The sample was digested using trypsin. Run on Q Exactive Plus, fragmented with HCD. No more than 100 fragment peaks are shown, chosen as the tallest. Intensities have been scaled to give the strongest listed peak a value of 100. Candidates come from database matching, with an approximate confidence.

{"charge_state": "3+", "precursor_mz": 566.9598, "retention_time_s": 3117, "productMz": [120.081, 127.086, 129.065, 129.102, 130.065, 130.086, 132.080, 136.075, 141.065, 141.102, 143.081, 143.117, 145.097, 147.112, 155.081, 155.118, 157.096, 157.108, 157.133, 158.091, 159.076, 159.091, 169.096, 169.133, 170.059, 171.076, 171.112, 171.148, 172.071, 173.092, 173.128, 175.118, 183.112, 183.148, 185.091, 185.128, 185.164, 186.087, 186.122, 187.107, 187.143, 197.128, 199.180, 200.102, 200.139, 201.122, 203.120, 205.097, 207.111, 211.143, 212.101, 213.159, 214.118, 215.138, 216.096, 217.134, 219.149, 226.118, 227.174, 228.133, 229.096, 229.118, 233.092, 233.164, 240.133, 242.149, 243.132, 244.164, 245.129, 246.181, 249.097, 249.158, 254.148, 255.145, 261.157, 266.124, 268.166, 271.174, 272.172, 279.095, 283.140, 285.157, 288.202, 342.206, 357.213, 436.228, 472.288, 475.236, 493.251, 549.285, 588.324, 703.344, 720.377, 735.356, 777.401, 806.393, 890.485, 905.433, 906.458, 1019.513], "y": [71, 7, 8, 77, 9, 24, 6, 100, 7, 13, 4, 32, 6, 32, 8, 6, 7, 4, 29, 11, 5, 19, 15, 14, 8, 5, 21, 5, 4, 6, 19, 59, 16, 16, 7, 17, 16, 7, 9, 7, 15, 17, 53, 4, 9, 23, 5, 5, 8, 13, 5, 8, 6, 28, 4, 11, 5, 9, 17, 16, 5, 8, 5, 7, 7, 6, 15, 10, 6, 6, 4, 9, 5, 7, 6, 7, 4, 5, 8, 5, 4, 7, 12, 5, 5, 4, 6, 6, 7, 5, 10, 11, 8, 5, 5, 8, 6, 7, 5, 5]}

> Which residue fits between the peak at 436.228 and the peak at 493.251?
Observed 57.023, residue mass 57.021, matched to glycine (G).

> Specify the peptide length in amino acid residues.
Length: 14 residues.

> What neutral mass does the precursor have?
1697.858 Da, i.e. (m/z − 1.00728) × 3.

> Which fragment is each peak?
mz,ion
136.075,immonium Y
157.108,y1-H2O
158.091,y1-NH3
175.118,y1
249.097,b2-NH3
266.124,b2
436.228,b4
475.236,y3
493.251,b5
588.324,y4
703.344,y5
720.377,b7

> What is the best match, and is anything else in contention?
HQAVGLNYIDIYHR (99%)

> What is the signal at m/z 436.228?
The ion b4 accounts for m/z 436.228: the first 4 residues (HQAV), charge 1+.

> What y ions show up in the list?
y1, y3, y4 and y5.